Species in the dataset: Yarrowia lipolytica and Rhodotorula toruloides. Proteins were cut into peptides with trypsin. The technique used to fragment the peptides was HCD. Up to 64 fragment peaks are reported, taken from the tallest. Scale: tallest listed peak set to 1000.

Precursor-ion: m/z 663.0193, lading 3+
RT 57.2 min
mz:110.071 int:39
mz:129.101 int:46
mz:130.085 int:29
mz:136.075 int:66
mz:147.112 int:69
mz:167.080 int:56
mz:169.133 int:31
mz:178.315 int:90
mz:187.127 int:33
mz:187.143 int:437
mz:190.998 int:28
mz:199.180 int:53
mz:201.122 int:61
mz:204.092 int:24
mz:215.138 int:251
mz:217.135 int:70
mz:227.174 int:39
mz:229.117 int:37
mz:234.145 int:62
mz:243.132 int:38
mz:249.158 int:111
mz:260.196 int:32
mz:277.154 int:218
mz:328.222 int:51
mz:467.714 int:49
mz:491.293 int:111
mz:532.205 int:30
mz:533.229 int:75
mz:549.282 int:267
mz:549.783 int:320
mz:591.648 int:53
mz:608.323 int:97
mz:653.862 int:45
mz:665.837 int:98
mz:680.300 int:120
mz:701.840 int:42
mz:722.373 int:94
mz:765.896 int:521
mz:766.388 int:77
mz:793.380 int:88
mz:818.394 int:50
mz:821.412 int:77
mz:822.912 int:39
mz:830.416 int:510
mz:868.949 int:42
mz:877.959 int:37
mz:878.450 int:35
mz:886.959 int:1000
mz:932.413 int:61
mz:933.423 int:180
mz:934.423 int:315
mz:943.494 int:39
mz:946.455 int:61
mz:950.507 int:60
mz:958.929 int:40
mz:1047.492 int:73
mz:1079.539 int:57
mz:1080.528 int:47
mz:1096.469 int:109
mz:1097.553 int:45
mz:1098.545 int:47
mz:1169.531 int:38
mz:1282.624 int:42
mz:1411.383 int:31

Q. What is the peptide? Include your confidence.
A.
- TLLESLDRLPNEDSRTK [0.99]

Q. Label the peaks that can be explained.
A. y1-H2O at 129.101 | y1-NH3 at 130.085 | y1 at 147.112 | a2 at 187.143 | int LL-CO at 199.180 | int SL at 201.122 | b2 at 215.138 | int LL at 227.174 | int LD at 229.117 | int LE at 243.132 | b3 at 328.222 | y4 at 491.293 | y10++ at 608.323 | y11++ at 665.837 | y12++ at 722.373 | y13++ at 765.896 | y14-H2O++ at 821.412 | y14++ at 830.416 | y15-H2O++ at 877.959 | y15-NH3++ at 878.450 | y15++ at 886.959 | y16++ at 943.494 | y8 at 946.455

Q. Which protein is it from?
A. WW domain-containing protein (Rt10032_c03g1233, A0A511KBB0, Rhodotorula toruloides), residues 485 to 501 (not unique: other genes encoding it, 3).

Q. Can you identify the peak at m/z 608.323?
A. The peak at m/z 608.323 is y10++: the last 10 residues (RLPNEDSRTK), charge 2+.

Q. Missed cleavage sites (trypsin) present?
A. Uncut after R8 and R15; total 2.